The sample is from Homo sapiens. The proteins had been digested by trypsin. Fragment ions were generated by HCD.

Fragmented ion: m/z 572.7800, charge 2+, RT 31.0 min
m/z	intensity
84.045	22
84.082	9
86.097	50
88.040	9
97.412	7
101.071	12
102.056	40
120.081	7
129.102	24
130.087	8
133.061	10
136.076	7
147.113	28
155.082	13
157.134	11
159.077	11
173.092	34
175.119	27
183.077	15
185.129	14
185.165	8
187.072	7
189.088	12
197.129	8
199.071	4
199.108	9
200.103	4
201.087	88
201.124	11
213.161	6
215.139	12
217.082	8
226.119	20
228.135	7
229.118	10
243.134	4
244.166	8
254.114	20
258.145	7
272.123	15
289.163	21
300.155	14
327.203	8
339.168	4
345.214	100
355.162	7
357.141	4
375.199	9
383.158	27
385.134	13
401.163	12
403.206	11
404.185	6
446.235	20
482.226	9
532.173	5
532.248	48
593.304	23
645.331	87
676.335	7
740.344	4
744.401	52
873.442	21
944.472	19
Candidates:
1. EAAEVLQ(+0.98)NNR (more likely than not)
2. EAAEVLQN(+0.98)NR (less likely)
The fragments leave the site open.
From protein: NEDD8-conjugating enzyme Ubc12 (UBE2M, P61081)
Organism: Homo sapiens
Neutral mass: 1143.545 Da
Interpreted peaks for the first candidate: 201.087 b2; 645.331 y5; 744.401 y6; 86.097 Imm-L/I; 532.248 y4; 102.056 a1; 173.092 a2; 383.158 b4-H2O; 175.119 y1; 84.045 Imm-E-H2O; 873.442 y7; 289.163 y2; 254.114 b3-H2O; 944.472 y8; 272.123 b3; 183.077 b2-H2O; 300.155 internal-AEV; 215.139 internal-LQ(+0.98)-CO; 401.163 b4; 403.206 y3; 201.124 internal-EV-CO; 229.118 internal-EV; 482.226 b5-H2O; 185.165 internal-VL-CO; 213.161 internal-VL; 243.134 internal-LQ(+0.98)